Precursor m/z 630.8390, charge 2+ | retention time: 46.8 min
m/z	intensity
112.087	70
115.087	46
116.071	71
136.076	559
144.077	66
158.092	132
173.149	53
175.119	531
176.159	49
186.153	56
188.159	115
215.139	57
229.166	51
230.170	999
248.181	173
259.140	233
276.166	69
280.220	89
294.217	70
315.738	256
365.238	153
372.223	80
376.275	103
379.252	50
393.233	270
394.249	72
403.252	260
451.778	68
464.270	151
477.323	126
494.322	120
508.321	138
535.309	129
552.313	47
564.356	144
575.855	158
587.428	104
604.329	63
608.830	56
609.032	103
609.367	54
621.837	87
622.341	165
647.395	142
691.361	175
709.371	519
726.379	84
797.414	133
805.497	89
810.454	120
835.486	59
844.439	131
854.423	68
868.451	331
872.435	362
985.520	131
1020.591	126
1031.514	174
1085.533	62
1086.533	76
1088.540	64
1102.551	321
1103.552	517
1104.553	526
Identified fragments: 175.12 y1 +R, 276.17 y2 +T, 552.31 y4 +YL, 726.38 y6 +SS, 797.41 y7 +A, 868.45 y8 +A, 393.23 b1 +(tmt)-Y, 464.27 b2 +A, 535.31 b3 +A, 622.34 b4 +S, 709.37 b5 +S, 872.44 b6 +Y, 985.52 b7 +L, 158.09 y1-NH3, 259.14 y2-NH3, 372.22 y3-NH3, 604.33 b4-H2O, 691.36 b5-H2O, 854.42 b6-H2O, 365.24 a1, 844.44 a6, 621.84 p-H2O²⁺, 215.14 internal LT, 112.09 Imm-R-NH3, 136.08 Imm-Y, 230.17 tag ion
Peptide: (tmt)-YAASSYLTR [99%]
Mods: a TMT 6/10/11-plex tag on the N-terminus
Molecular formula: C54[13C]4H90N13[15N]O17
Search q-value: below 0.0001
Measured neutral mass: 1259.663 Da
Order not fixed by the main ion series: none

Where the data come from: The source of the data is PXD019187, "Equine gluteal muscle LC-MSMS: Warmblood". Species of origin: Equus caballus. Conditions of this sample: strain: Warmblood; material: gluteus medius muscle; mixed groups: myofibrillar myopathy and control horses in one TMT10 set; extract: RIPA buffer protein extract, tryptic peptides. Proteolytic enzyme: trypsin. For these measurements the instrument was Q Exactive HF.